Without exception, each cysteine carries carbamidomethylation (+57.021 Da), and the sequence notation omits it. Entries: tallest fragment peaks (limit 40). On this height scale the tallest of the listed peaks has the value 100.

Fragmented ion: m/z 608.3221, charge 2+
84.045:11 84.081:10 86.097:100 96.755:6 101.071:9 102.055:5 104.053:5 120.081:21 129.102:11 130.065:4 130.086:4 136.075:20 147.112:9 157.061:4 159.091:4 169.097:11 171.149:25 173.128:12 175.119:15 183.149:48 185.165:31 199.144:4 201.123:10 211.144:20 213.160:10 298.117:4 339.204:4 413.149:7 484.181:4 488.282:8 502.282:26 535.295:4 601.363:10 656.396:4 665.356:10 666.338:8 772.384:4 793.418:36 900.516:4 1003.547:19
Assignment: EWDALLLAER (good)
Calculated monoisotopic mass: 1214.6295 Da
Error: +0.1 ppm
Share of listed intensity explained: 31%
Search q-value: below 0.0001
Protein match: Glutathione synthetase (TRIADDRAFT_52594, B3RJE3)
Location: 285-294
Neutral mass: 1214.630 Da
Matched peaks: y1 = 175.119, y4 = 488.282, y5 = 601.363, y8 = 900.516, y9-NH3²⁺ = 535.295, b2-H2O = 298.117, b3-H2O = 413.149, b4-H2O = 484.181, a1 = 102.055, E-H2O immonium = 84.045, L/I immonium = 86.097, W immonium = 159.091

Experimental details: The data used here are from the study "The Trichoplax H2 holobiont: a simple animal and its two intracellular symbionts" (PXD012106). Organism: Trichoplax sp. H2. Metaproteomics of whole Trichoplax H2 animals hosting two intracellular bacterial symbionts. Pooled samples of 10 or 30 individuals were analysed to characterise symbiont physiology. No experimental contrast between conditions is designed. Sample conditions: material: whole animals. Proteins were cut into peptides with trypsin. Precursors were fragmented using HCD; instrument: Q Exactive.